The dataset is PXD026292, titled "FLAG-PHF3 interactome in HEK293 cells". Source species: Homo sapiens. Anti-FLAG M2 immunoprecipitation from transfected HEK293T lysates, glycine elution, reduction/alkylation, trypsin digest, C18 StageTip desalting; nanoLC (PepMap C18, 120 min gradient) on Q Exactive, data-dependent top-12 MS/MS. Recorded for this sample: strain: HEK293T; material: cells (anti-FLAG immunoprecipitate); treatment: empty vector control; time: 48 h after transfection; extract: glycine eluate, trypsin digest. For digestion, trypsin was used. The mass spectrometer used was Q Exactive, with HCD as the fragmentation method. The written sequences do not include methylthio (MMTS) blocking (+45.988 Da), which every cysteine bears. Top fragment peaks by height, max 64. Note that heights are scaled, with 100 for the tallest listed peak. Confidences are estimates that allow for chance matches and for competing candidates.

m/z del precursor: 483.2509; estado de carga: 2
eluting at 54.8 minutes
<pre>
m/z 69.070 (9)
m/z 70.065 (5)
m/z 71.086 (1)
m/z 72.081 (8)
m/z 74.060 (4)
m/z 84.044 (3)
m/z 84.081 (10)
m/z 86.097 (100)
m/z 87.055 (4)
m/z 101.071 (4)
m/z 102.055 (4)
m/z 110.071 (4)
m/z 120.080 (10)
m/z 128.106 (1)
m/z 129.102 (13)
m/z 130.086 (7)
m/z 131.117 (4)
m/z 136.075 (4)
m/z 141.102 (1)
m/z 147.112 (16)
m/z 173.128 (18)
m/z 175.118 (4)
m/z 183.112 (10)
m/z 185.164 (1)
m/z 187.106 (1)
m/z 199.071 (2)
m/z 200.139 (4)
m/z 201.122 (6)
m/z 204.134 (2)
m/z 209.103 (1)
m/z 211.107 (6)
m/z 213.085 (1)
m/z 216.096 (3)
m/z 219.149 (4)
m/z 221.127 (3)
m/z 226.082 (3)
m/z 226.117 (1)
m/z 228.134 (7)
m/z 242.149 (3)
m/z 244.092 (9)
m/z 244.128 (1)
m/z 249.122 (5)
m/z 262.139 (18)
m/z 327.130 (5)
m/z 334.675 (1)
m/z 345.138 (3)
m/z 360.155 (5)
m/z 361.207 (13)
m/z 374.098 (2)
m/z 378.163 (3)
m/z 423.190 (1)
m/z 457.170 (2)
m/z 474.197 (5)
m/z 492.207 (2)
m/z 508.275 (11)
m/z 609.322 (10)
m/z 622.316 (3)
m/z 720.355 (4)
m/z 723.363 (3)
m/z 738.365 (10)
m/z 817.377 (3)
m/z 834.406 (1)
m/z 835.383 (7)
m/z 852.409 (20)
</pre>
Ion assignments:
72.081 → imm V
74.060 → imm T
84.044 → imm E-H2O
84.081 → imm K-NH3
86.097 → imm L/I
87.055 → imm N
102.055 → imm E
120.080 → imm F
129.102 → y1-H2O
130.086 → y1-NH3
147.112 → y1
200.139 → a2
211.107 → b2-NH3
216.096 → internal NE-CO
221.127 → internal TF-CO
226.082 → internal NE-H2O
228.134 → b2
244.092 → internal NE
244.128 → y2-H2O
249.122 → internal TF
262.139 → y2
327.130 → internal NET-H2O
345.138 → internal NET
360.155 → internal ETF-H2O
361.207 → y3
378.163 → internal ETF
492.207 → internal NETF
508.275 → y4
609.322 → y5
720.355 → y6-H2O
738.365 → y6
835.383 → y7-NH3
852.409 → y7
First choice: INETFVDK
Assignment confidence: firm
Precursor error: +0.7 ppm
Backbone bonds with an ion: 7 of 7
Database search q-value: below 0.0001
From protein: Peptidyl-prolyl cis-trans isomerase-like 4 (PPIL4, Q8WUA2)
Protein positions: 139-146